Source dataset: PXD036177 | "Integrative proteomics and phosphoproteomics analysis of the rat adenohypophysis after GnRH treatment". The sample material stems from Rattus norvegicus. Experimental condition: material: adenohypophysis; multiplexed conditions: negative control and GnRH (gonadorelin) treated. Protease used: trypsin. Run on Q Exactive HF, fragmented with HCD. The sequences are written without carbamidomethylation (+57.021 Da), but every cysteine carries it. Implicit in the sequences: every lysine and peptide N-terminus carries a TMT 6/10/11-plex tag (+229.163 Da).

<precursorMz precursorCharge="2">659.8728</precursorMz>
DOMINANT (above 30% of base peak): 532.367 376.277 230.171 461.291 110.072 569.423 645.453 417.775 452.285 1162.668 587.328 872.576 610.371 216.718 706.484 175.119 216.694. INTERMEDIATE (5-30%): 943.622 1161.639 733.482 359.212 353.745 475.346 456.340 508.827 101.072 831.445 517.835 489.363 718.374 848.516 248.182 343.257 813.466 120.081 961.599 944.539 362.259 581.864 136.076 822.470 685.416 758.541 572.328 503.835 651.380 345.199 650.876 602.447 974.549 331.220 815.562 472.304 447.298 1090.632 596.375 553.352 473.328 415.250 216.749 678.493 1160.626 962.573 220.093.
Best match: DNLIQMLSR (confidence 90%)
PTMs: only the fixed ones
Elemental formula: C53[13C]4H100N15[15N]O17S
Matched intensity: 14%
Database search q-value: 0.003
Taxon: Rattus norvegicus
Order taken from the database: N2-L3, M6-S8
Interpreted peaks:
  230.171 intact tag
  175.119 y1+
  101.072 imm. Q
  813.466 b5+
  685.416 b4+
  572.328 b3+
  651.380 parent-H2O++ isotope
  345.199 b1+
  650.876 parent-H2O++
  974.549 y8+
Probable second peptide in the scan: LLIHQSLAGGIIGVK (3+), giving y1+ 376.277, b2+ 456.340, y2+ 475.346, y3+ 532.367, b3+ 569.423, y4+ 645.453, b4+ 706.484, y5+ 758.541, y6+ 815.562, y7+ 872.576, y8+ 943.622